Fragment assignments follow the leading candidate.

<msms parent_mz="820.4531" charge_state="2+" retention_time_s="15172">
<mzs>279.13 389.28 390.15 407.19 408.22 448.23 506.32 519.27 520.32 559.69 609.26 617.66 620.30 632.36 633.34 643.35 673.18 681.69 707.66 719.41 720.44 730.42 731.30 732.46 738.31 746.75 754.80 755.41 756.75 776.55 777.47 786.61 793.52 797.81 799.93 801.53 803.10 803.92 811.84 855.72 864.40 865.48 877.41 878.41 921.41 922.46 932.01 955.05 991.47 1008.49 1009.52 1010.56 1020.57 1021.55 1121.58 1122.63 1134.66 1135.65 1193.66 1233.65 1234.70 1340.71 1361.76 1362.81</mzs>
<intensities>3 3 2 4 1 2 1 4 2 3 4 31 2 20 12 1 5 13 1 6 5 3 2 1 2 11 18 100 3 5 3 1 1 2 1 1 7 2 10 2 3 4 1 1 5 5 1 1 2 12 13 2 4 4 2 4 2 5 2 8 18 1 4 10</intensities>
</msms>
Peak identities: {"y2 +FL": 279.13, "y3 +Q": 407.19, "y4 +V": 506.32, "y5 +N": 620.30, "y7 +PF": 864.40, "y8 +G": 921.41, "y9 +S": 1008.49, "y10 +I": 1121.58, "b2 +[TMT6plex]-AF": 448.23, "b3 +A": 519.27, "b4 +I": 632.36, "b5 +S": 719.41, "b6 +G": 776.55, "b8 +PF": 1020.57, "b9 +N": 1134.66, "b10 +V": 1233.65, "b11 +Q": 1361.76, "y3-H2O": 389.28, "y3 13C": 408.22, "b6 13C": 777.47}
Likeliest peptide: [TMT6plex]-AFAISGPFNVQFL
Confidence: 0.99
Modified residues: a TMT 6/10/11-plex tag on the N-terminus | Formula: C77[13C]4H119N16[15N]O19 | Theoretical neutral mass: 1638.8973 Da | Bond coverage: 9 of 12 | Organism: Rattus norvegicus | Precursor neutral mass: 1638.892 Da | Termini: one end was not made by the enzyme | Stretches of unproven order: A1-F2, P7-F8, F12-L13

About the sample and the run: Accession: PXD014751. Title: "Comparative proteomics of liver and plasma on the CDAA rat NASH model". The sample was prepared from Rattus norvegicus. Sample details: strain: Han Wistar (RjHan:WI); time: 12 weeks on diet; diet: CDAA and CSAA animals mixed in one TMT plex. Proteins were cut into peptides with trypsin. For these measurements the instrument was Orbitrap Fusion Lumos and fragmentation was done by CID. Fragment m/z values are accurate only to about 0.5.